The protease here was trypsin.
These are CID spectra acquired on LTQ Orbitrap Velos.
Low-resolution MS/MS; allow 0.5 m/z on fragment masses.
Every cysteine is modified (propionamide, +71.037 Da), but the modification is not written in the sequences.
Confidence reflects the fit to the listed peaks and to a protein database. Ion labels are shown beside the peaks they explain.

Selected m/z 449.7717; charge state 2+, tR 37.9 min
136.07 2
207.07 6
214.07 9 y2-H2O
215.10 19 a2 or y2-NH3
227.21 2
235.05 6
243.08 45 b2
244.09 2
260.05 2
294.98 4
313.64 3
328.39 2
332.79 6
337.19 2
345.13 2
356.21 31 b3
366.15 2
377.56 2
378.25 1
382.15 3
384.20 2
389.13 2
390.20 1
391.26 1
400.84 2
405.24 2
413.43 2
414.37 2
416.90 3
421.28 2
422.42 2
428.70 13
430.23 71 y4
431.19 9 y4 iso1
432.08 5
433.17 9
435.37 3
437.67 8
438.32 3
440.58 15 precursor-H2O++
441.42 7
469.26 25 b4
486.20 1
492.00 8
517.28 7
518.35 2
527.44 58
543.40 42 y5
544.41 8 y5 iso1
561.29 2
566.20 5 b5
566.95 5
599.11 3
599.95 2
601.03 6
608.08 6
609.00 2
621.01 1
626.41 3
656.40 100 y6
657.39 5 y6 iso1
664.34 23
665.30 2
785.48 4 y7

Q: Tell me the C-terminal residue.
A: Arginine (R)

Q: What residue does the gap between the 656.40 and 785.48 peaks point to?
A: That is a gap of 129.08, so it matches glutamate (E) (residue mass 129.04).

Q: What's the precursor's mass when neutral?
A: Evaluating 2 × (m/z − 1.00728) gives 897.529 Da.

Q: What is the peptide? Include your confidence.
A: IEILPTGR (99%)

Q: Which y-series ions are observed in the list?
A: y4, y5, y6 and y7.